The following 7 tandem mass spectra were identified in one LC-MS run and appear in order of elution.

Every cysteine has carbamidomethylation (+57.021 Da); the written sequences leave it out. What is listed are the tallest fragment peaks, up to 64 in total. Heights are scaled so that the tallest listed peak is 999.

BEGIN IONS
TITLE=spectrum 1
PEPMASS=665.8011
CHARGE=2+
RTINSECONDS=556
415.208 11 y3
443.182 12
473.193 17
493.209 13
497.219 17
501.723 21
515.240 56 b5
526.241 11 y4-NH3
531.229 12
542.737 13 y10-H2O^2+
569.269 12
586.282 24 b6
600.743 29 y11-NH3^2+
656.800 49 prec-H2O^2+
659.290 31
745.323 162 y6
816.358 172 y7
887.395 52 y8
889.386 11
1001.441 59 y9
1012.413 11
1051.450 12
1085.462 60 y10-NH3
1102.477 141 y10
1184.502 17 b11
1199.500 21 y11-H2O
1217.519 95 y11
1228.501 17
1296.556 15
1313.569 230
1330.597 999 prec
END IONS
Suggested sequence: IDTNAASDQHMK
How sure: very strong, 99%
Could also be: n/a
Chemical formula: C53H87N17O21S; Mass error: -8.0 ppm; Bond coverage: 8 of 11; Protein match: RanBD1 domain-containing protein (PDIGIT_LOCUS10682, A0A9W4UKX0); Observed mass: 1329.588 Da; Order taken from the database: S7-Q9, H10-M11

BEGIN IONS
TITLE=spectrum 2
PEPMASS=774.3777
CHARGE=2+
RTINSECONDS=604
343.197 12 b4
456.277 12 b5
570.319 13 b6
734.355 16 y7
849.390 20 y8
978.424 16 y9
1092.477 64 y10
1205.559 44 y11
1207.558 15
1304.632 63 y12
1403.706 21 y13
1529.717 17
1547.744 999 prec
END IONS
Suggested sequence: SGVVINEDGSEGEKK
How sure: very strong, 99%
Could also be: n/a
Chemical formula: C63H106N18O27; Mass error: -4.3 ppm; Bond coverage: 7 of 14; Protein match: leucine--tRNA ligase (PDIGIT_LOCUS1288, A0A9W4U507); Observed mass: 1546.741 Da; Order taken from the database: S1-G2, G9-K15

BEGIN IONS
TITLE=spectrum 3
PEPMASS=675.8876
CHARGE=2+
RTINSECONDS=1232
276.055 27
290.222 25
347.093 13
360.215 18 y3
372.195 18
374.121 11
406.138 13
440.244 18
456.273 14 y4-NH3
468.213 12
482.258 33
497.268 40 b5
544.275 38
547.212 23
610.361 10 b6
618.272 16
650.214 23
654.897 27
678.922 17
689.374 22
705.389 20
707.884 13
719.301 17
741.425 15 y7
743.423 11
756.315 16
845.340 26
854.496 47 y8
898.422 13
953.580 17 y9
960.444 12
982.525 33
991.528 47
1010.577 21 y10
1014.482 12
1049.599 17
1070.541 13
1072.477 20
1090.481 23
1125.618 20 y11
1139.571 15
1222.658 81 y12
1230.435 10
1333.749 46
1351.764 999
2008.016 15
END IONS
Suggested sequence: KPDGVLPNGLNVK
How sure: strong, 90%
Could also be: n/a
Chemical formula: C60H103N17O18; Mass error: -4.5 ppm; Bond coverage: 7 of 12; Protein match: Glycogen [starch] synthase (PDIGIT_LOCUS2589, A0A9W4U5D1); Observed mass: 1349.761 Da; Order taken from the database: P7-L10, N11-K13

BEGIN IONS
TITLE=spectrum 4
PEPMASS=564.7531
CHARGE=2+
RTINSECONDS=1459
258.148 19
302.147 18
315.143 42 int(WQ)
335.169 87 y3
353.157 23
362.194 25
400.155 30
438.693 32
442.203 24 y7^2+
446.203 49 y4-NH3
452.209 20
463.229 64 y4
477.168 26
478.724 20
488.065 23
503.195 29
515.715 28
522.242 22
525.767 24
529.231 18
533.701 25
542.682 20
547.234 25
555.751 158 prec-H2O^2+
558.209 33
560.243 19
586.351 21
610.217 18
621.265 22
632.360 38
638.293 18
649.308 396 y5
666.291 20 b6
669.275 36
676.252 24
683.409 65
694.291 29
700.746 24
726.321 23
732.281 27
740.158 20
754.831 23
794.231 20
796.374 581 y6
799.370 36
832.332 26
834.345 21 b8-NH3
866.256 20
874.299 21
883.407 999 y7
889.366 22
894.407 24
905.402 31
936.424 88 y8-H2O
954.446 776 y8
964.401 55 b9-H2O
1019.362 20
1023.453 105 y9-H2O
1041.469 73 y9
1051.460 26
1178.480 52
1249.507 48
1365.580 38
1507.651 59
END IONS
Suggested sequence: SSASFWQGMK
How sure: very strong, 99%
Could also be: n/a
Chemical formula: C50H73N13O15S; Mass error: -13.6 ppm; Bond coverage: 7 of 9; Protein match: Cytoskeleton assembly control protein (PDIGIT_LOCUS8702, A0A9W4UFQ7); Observed mass: 1127.492 Da; Order taken from the database: G8-K10

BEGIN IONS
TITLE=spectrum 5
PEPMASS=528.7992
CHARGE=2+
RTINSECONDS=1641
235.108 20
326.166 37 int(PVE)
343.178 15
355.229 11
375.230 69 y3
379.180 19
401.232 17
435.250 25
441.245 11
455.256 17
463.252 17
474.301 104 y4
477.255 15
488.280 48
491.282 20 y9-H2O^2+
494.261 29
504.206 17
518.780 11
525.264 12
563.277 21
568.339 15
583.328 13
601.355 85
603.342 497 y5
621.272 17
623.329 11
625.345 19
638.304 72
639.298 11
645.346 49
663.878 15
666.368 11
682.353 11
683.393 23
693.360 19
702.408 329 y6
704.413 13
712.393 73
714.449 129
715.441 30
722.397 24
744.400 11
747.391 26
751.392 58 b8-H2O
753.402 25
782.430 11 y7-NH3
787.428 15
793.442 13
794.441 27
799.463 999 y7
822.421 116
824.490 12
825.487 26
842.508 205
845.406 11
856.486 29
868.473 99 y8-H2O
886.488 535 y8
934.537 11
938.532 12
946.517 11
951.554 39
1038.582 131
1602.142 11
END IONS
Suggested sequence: GLSPVEVSLR
How sure: very strong, 99%
Could also be: n/a
Chemical formula: C46H81N13O15; Mass error: -12.9 ppm; Bond coverage: 6 of 9; Protein match: NADP-dependent oxidoreductase domain-containing protein (PDIGIT_LOCUS2551, A0A9W4U441); Observed mass: 1055.584 Da; Order taken from the database: G1-L2, S8-R10

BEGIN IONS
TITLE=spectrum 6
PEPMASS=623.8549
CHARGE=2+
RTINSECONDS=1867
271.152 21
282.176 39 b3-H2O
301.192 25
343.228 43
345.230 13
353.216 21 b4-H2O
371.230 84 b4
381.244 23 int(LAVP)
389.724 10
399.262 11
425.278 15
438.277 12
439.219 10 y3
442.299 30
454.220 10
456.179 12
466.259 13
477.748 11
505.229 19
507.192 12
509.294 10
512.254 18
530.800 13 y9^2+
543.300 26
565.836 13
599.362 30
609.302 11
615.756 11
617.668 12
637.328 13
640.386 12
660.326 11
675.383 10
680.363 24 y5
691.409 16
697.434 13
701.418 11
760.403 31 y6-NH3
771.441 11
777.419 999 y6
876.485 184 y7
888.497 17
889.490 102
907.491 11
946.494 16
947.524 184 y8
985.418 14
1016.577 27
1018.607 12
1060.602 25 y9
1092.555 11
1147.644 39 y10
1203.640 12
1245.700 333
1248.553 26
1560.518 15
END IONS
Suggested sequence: VSLAVPQLYTR
How sure: very strong, 99%
Could also be: n/a
Chemical formula: C57H95N15O16; Mass error: -10.3 ppm; Bond coverage: 7 of 10; Protein match: Phospholipid-transporting ATPase (PDIGIT_LOCUS1489, A0A9W4U3B6); Observed mass: 1245.695 Da; Order taken from the database: Q7-L8, Y9-R11

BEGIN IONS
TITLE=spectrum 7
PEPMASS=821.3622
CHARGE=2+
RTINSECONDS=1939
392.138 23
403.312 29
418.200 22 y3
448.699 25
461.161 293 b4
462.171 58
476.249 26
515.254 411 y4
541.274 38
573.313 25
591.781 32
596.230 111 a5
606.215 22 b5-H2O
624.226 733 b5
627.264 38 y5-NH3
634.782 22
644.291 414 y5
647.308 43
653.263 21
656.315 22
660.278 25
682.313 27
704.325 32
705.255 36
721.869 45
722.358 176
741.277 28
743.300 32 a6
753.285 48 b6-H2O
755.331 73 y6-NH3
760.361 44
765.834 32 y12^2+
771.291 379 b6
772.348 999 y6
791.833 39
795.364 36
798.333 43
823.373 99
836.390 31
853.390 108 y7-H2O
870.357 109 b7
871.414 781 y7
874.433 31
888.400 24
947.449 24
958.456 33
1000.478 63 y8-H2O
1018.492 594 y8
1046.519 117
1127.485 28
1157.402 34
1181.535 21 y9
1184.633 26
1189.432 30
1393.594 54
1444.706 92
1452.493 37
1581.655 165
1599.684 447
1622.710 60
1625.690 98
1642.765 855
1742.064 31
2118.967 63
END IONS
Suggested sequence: [Gln->pyro-Glu]-QGYEYFVQEPNER
How sure: very strong, 99%
Could also be: n/a
Chemical formula: C74H100N18O25; Mass error: -0.5 ppm; Bond coverage: 8 of 12; Protein match: NADH dehydrogenase [ubiquinone] iron-sulfur protein 4, mitochondrial (PDIGIT_LOCUS5568, A0A9W4UAA2); Observed mass: 1640.710 Da; Order taken from the database: G2-E4, N11-R13

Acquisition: Material from Periconia digitata was analysed. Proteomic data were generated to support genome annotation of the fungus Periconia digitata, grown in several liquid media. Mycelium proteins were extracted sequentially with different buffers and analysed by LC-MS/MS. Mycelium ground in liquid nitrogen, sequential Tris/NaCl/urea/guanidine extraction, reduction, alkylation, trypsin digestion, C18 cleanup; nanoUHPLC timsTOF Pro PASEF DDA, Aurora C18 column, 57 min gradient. Protease: trypsin. Note that the instrument was timsTOF Pro.